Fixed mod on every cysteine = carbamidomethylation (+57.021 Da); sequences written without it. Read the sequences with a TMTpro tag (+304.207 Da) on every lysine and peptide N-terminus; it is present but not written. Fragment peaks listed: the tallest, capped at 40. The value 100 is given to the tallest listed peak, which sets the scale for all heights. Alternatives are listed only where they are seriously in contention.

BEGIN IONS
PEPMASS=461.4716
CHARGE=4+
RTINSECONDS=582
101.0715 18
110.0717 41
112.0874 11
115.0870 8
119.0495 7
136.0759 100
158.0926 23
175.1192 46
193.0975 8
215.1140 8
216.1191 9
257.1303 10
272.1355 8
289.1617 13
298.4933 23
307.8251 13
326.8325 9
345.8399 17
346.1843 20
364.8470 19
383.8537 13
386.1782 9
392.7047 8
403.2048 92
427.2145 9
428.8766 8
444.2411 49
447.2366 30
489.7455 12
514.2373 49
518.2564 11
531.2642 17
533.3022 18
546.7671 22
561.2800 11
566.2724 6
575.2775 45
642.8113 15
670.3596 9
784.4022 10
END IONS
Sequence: GGGGHGGHGGGGYQGGGGR
Confidence in the match: 0.99
Modified residues: only the fixed ones
Calculated mass: 1841.8590 Da
Precursor error: -0.9 ppm
Intensity explained: 78%
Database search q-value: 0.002
Specificity: one end was not made by the enzyme
Stretches of unproven order: G1-G4
Labelled peaks: 136.0759 is imm. Y; 403.2048 is y5; 514.2373 is y6-NH3; 175.1192 is y1; 575.2775 is b12^2; 110.0717 is imm. H; 158.0926 is y1-NH3; 546.7671 is b11^2; 346.1843 is y4; 364.8470 is b11^3; 533.3022 is b4; 101.0715 is imm. Q; 531.2642 is y6; 345.8399 is b10^3; 383.8537 is b12^3; 307.8251 is b8^3; 289.1617 is y3; 489.7455 is b9^2; 518.2564 is b10^2; 112.0874 is imm. R-NH3; 784.4022 is b7; 386.1782 is y5-NH3; 670.3596 is b5; 326.8325 is b9^3; 392.7047 is b7^2; 272.1355 is y3-NH3; 215.1140 is y2-NH3; 566.2724 is b12-H2O^2

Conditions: Organism: Arabidopsis thaliana. Digestion was done with trypsin. Note that the data were acquired on Q Exactive HF with HCD fragmentation.